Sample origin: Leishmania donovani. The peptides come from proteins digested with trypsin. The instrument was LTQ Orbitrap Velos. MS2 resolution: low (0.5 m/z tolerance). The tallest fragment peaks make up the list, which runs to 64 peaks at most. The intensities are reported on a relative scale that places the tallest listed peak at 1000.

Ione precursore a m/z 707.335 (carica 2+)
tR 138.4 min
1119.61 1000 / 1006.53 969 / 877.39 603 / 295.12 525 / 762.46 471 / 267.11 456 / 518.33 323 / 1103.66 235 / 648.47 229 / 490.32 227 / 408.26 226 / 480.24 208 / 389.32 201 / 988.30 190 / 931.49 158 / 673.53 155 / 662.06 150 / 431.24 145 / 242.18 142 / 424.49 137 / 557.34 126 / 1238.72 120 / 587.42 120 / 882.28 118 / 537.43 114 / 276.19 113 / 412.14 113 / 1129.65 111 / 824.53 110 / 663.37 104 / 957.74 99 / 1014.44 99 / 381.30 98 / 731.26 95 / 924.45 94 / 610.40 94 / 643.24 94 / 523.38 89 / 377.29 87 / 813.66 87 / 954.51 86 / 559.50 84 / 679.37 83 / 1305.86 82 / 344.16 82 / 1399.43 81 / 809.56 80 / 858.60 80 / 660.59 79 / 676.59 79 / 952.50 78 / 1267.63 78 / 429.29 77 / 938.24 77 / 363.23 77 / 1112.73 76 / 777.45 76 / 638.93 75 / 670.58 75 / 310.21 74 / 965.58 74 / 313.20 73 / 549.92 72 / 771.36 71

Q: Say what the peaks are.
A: 267.11 a2, 276.19 y2, 295.12 b2, 389.32 y3, 408.26 b3, 518.33 y4, 537.43 b4, 762.46 y6, 877.39 y7, 1006.53 y8, 1119.61 y9

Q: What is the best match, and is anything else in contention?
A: FFLEDDEELTR [near certain]